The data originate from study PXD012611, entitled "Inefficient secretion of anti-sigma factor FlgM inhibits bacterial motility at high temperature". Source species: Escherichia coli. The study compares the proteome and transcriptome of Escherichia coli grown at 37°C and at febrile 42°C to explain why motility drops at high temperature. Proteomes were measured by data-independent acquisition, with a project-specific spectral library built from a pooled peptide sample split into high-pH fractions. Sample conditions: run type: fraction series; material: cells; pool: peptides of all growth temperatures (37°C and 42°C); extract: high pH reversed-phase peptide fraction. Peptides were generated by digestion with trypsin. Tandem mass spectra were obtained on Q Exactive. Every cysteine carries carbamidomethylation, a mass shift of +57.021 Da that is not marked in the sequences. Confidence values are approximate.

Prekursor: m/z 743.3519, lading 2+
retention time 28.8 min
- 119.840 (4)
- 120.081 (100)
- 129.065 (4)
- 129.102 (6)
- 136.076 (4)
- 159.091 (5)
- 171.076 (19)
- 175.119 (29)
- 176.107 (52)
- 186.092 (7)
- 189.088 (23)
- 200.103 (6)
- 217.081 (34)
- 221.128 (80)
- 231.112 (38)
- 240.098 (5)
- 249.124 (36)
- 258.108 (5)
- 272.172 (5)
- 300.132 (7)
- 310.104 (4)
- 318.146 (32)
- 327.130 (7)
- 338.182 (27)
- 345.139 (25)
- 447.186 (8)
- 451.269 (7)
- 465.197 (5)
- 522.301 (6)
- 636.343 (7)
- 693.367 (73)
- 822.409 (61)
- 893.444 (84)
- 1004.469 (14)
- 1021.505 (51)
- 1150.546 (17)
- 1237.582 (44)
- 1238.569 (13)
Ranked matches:
- FTSEQAEGNAIYR: 0.99
Modifications: none
Formula: C64H96N18O23
Calculated monoisotopic mass: 1484.6896 Da
Cleavages seen: 11 of 12
Precursor neutral mass: 1484.689 Da
Order taken from the database: F1-T2
Fragment ions:
imm F 120.081
imm Y 136.076
int(TS-H2O) 171.076
y1 175.119
int(TS) 189.088
int(QA) 200.103
int(SE) 217.081
a2 221.128
b2-H2O 231.112
int(EQ-H2O) 240.098
b2 249.124
int(EQ) 258.108
b3-H2O 318.146
int(SEQ-H2O) 327.130
y2 338.182
int(SEQ) 345.139
b4-H2O 447.186
y3 451.269
b4 465.197
y4 522.301
y5 636.343
y6 693.367
y7 822.409
y8 893.444
y9-NH3 1004.469
y9 1021.505
y10 1150.546
y11 1237.582